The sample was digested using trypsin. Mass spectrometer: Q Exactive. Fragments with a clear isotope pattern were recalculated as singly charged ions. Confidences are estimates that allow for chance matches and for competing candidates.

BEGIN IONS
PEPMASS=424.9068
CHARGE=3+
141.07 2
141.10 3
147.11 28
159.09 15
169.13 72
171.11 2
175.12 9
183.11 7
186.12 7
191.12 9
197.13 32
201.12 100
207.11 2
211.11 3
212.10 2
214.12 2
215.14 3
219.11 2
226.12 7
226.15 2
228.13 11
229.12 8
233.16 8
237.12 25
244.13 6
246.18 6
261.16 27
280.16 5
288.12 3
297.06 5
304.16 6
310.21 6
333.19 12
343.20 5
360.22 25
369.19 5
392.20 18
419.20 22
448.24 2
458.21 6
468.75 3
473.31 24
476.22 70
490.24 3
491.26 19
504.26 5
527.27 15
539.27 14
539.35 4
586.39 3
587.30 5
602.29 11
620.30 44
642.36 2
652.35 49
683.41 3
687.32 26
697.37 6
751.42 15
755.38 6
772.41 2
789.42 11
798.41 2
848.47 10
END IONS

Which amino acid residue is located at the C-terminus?
K = lysine.

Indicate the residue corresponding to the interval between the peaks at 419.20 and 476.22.
The gap is 57.02, which matches glycine (G), residue mass 57.02.

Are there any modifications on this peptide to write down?
None to report.

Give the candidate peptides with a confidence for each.
  RFDGPNIINVK, probability 99%

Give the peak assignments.
  147.11 y1
  246.18 y2
  343.20 y3-NH3
  360.22 y3
  392.20 b7-NH3²⁺
  419.20 b3
  458.21 b4-H2O
  473.31 y4
  476.22 b4
  586.39 y5
  683.41 y6-NH3
  687.32 b6